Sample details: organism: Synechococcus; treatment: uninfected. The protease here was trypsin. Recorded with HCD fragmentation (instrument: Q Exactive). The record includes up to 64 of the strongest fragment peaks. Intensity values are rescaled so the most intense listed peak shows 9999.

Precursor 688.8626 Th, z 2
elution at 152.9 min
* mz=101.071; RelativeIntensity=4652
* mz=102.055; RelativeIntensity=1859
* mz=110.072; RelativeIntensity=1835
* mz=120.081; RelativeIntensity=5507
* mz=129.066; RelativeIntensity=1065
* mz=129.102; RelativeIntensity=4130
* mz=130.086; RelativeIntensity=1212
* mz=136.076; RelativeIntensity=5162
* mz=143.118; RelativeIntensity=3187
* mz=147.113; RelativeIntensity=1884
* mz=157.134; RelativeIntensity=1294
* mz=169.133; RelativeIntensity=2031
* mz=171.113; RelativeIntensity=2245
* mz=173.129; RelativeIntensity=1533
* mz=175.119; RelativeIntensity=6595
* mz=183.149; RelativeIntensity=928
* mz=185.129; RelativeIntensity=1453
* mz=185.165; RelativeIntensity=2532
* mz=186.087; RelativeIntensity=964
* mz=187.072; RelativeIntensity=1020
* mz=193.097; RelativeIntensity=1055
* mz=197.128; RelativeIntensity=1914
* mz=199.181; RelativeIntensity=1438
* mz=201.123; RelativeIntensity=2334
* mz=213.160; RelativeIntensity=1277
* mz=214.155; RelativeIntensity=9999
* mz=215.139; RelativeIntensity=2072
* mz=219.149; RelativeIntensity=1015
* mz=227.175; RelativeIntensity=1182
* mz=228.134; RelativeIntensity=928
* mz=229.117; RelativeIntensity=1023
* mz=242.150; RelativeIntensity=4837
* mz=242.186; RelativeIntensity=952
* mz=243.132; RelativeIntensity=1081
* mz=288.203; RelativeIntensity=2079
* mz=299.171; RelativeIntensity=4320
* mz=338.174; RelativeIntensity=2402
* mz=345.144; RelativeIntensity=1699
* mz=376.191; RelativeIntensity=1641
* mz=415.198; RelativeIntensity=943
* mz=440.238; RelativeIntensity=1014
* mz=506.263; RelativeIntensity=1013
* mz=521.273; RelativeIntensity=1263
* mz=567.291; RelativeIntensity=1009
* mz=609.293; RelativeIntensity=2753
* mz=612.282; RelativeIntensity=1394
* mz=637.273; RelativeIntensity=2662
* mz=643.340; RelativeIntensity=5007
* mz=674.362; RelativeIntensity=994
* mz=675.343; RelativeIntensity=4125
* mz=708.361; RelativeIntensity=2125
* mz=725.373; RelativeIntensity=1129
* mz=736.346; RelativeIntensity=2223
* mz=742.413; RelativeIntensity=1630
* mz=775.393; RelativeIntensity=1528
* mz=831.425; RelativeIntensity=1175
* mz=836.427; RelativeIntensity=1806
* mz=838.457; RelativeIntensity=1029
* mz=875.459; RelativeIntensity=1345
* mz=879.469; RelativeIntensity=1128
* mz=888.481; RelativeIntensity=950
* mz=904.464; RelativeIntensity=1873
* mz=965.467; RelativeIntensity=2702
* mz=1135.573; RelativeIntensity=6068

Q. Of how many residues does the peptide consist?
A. The peptide is 12 residues long.

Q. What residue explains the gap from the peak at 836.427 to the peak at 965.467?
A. Measured gap 129.040 versus residue mass 129.043: a match to glutamate (E).

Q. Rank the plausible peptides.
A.
1) (cam)-ALGLEQVTFADR (prob. 0.85)

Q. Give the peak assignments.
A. 214.16 a2; 175.12 y1; 1135.57 y10; 120.08 immonium F; 242.15 b2; 101.07 a1; 299.17 b3; 609.29 y5; 965.47 y8; 708.36 y6; 102.06 immonium E; 836.43 y7; 129.07 b1

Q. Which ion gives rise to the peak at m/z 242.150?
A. m/z 242.150 is identified as b2, representing the first 2 residues (AL), charge 1+.

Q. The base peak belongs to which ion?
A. The signal at m/z 214.155 corresponds to a2, namely the first 2 residues (AL), charge 1+, minus CO.